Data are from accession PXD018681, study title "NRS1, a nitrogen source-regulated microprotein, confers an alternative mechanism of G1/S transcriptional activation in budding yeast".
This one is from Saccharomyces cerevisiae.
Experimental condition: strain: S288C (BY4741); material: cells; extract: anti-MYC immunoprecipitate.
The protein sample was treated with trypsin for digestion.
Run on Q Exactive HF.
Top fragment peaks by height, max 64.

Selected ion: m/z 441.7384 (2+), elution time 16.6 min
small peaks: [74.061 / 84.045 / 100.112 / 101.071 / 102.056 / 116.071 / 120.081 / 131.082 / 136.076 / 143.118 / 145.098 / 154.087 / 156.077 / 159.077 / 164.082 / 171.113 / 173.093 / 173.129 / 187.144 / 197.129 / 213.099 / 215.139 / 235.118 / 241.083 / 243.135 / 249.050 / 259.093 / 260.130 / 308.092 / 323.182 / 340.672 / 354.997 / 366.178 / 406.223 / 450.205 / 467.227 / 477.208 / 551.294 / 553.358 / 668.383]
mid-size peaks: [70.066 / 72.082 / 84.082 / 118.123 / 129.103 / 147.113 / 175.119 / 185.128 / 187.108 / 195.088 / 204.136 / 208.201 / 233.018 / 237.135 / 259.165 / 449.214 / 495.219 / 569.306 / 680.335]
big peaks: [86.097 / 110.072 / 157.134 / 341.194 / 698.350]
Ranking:
1. AIEEVHGK (99%)
Modifications: none; Calculated mass: 881.4607 Da; Precursor error: +1.8 ppm; Bonds covered: 6 of 7; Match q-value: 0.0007; Source protein: Serine/arginine (SR)-type shuttling mRNA binding protein NPL3 (NPL3, Q01560); Observed mass: 881.462 Da
Annotation: imm V 72.082, imm E-H2O 84.045, imm K-NH3 84.082, imm L/I 86.097, imm E 102.056, imm H 110.072, y1-H2O 129.103, y1 147.113, a2 157.134, b2 185.128, y2-NH3 187.108, internal HG 195.088, y2 204.136, internal IE-CO 215.139, internal VH 237.135, internal EE-H2O 241.083, internal IE 243.135, internal EE 259.093, y3-H2O 323.182, y6-H2O²⁺ 340.672, y3 341.194, internal EVH 366.178, y7²⁺ 406.223, internal EEVH 495.219, y5-H2O 551.294, y5 569.306, y6-H2O 680.335, y6 698.350